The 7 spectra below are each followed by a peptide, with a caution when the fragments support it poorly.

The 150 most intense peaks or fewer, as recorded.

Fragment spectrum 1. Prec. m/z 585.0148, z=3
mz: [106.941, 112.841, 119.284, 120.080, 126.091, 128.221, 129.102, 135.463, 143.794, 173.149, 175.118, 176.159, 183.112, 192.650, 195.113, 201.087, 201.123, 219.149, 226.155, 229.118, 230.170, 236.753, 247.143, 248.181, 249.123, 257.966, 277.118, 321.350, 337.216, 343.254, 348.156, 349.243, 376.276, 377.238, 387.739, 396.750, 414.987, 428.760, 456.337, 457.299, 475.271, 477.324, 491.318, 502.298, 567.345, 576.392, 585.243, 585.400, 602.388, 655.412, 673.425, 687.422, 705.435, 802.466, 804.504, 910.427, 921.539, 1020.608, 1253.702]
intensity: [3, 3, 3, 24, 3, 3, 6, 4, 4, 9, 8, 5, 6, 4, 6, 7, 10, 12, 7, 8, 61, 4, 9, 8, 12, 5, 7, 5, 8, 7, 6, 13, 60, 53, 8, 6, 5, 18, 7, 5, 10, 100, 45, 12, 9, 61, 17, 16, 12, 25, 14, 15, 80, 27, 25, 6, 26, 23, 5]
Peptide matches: unassigned

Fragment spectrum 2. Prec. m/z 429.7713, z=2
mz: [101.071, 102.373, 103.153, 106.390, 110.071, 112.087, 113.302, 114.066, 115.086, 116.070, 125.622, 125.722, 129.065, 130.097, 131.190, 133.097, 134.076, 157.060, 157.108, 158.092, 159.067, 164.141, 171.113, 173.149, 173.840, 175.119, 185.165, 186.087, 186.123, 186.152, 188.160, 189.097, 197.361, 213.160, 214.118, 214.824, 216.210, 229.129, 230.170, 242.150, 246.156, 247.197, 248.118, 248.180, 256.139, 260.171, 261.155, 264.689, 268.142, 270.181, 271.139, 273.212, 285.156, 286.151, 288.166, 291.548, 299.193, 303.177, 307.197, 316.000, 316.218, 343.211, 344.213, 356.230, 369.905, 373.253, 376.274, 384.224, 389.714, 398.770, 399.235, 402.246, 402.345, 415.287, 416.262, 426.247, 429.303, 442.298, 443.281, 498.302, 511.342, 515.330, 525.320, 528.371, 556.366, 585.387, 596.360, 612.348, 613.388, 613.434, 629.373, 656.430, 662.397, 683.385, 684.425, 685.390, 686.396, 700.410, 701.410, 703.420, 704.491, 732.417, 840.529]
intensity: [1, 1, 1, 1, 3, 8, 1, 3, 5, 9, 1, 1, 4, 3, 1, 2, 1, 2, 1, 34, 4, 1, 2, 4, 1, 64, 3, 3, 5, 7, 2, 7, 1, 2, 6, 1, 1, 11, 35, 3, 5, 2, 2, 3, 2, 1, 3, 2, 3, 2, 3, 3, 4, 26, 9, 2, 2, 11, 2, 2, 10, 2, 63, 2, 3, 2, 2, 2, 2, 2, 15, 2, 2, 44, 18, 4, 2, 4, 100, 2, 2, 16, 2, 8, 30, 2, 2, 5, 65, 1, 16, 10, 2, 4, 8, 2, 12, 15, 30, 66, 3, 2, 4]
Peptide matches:
- [TMT6plex]-GGVLGAR | 0.65
Fragment assignments: 443.281 (b3), 613.388 (b5), 175.119 (y1), 344.213 (b2), 415.287 (a3), 230.170 (tag ion), 158.092 (y1-NH3), 556.366 (b4), 286.151 (y3-NH3), 416.262 (y4), 515.330 (y5), 399.235 (y4-NH3), 229.129 (y2-NH3), 303.177 (y3), 656.430 (a6), 316.218 (a2), 112.087 (Imm-R-NH3), 528.371 (a4), 684.425 (b6), 246.156 (y2), 129.065 (internal-GA), 242.150 (internal-LGA), 185.165 (internal-VL-CO), 270.181 (internal-GVL), 498.302 (y5-NH3), 213.160 (internal-VL), 171.113 (internal-LG), 157.108 (y1-H2O), 101.071 (internal-GA-CO)

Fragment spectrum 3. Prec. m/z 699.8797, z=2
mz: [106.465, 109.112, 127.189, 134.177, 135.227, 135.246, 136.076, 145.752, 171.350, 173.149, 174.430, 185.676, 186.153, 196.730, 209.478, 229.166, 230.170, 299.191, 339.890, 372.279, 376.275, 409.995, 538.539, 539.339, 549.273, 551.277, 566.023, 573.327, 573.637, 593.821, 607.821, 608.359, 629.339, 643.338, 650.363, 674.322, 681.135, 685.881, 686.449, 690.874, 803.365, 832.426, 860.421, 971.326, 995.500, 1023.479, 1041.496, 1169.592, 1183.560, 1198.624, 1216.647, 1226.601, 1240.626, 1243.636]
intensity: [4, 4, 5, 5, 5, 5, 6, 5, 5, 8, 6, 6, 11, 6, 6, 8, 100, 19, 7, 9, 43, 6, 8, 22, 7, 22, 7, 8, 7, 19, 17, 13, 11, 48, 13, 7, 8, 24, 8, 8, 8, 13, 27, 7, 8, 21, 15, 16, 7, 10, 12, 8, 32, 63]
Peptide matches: none found

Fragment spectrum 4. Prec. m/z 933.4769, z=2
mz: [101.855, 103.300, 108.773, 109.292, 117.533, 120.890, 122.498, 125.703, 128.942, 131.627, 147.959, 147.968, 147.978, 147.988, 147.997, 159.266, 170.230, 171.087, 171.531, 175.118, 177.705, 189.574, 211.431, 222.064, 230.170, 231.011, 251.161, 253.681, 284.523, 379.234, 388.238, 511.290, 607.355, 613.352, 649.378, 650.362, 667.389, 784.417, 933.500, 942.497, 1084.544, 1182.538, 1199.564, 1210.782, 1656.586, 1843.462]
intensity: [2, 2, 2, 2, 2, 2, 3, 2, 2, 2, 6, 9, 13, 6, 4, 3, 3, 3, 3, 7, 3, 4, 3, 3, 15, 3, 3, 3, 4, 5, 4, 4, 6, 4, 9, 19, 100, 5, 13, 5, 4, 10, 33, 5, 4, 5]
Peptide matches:
- [TMT6plex]-TGPQNGWNDPPALNR | 0.90
Formula: C78[13C]4H125N24[15N]O25
Error: +0.5 ppm
Bond coverage: 6 of 14
Order not shown by the fragments: T1-G2, P3-Q4, N5-G6, W7-N8, P10-N14
Fragment assignments: 667.389 (y6), 1199.564 (b9), 650.362 (y6-NH3), 230.170 (tag ion), 1182.538 (b9-NH3), 175.118 (y1), 784.417 (b6), 379.234 (internal-PPAL), 613.352 (b4), 388.238 (b2), 1084.544 (b8)

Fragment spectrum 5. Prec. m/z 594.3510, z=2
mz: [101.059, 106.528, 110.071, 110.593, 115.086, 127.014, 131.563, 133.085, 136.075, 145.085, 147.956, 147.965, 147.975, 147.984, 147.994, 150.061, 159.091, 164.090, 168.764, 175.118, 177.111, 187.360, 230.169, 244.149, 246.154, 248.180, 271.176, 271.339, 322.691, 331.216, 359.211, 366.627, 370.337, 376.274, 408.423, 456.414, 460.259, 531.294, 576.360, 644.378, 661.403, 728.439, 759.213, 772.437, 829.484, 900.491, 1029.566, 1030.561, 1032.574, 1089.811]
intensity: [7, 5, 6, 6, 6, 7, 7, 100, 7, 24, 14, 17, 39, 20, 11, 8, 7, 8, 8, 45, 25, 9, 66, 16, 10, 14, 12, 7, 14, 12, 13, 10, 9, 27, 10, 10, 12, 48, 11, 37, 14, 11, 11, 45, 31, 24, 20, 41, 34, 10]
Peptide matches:
- [TMT6plex]-ETALQQLR | 0.95
Formula: C48[13C]4H91N14[15N]O16
Error: +0.1 ppm
Bond coverage: 7 of 7
Order not shown by the fragments: none
Fragment assignments: 230.169 (tag ion), 531.294 (b3), 175.118 (y1), 772.437 (b5), 644.378 (b4), 829.484 (y7), 900.491 (b6), 359.211 (b1), 331.216 (a1), 271.176 (y2-NH3), 460.259 (b2), 728.439 (y6)

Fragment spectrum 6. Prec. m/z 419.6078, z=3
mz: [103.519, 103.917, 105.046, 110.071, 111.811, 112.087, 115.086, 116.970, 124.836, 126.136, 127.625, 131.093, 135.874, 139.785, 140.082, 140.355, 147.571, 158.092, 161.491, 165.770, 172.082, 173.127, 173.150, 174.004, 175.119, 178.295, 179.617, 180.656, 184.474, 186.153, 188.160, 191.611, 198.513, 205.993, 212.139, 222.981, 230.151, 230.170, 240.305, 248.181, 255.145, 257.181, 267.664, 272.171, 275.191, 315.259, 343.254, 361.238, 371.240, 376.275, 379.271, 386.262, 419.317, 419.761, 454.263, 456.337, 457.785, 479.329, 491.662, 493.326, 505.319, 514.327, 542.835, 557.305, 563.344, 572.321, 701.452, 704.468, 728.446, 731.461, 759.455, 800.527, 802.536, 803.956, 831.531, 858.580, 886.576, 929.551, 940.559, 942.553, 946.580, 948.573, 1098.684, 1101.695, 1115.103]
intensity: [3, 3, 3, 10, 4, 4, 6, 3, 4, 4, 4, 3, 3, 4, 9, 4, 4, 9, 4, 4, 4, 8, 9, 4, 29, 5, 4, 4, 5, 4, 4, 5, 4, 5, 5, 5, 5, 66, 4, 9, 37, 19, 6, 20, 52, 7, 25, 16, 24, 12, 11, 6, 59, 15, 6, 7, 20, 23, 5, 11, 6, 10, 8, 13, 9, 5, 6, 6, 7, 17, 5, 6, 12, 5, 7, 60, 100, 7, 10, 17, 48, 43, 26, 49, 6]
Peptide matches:
- [TMT6plex]-IK[TMT6plex]GEVPR | 0.95
Formula: C51[13C]8H103N13[15N]2O14
Error: -0.2 ppm
Bond coverage: 6 of 6
Order not shown by the fragments: none
Fragment assignments: 886.576 (b4), 230.170 (tag ion), 858.580 (a4), 255.145 (y2-NH3), 175.119 (y1), 343.254 (b1), 371.240 (y3), 457.785 (y6^2+), 272.171 (y2), 557.305 (y5), 379.271 (b3^2+), 493.326 (b5^2+), 158.092 (y1-NH3), 315.259 (a1), 112.087 (Imm-R-NH3), 126.136 (reporter)

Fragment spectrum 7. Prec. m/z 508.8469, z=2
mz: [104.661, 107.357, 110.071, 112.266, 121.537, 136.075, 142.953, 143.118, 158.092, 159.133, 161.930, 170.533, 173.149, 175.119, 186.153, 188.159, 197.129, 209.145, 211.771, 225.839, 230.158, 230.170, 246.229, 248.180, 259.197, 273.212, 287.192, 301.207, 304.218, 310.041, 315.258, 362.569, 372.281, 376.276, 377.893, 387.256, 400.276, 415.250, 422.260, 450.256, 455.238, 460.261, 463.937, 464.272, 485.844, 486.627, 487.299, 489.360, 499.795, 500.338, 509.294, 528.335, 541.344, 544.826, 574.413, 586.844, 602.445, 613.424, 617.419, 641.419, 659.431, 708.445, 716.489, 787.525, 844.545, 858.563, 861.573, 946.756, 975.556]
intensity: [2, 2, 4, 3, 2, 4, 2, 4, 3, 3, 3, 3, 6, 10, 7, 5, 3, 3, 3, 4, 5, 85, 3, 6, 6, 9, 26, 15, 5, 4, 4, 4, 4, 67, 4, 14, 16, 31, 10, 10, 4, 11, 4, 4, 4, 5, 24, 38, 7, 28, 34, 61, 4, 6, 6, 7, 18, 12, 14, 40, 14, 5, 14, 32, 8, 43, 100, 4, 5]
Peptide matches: unassigned

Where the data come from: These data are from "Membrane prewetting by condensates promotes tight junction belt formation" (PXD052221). Organism(s): Canis lupus familiaris. enzyme=trypsin. MS used: Orbitrap Fusion Lumos.